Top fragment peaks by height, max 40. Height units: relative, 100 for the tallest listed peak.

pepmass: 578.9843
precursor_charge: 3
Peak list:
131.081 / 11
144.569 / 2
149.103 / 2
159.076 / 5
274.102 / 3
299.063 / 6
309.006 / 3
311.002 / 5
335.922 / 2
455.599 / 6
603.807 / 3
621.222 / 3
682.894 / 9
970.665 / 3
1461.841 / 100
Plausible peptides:
  SADPPAKKPEEKPAAAK: 60%
Ions assigned:
- y13++, 682.89
- y14, 1461.84
- b2, 159.08
- b3, 274.10
- a2, 131.08

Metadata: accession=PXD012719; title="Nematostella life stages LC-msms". The sample derives from Nematostella vectensis. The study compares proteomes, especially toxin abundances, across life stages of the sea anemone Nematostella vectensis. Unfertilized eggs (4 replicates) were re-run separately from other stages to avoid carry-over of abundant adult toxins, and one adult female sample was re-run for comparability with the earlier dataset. The enzyme used for digestion was trypsin. Spectrometer: Q Exactive. Multiply charged fragments may be listed at their singly charged m/z, since the data were charge-deconvoluted.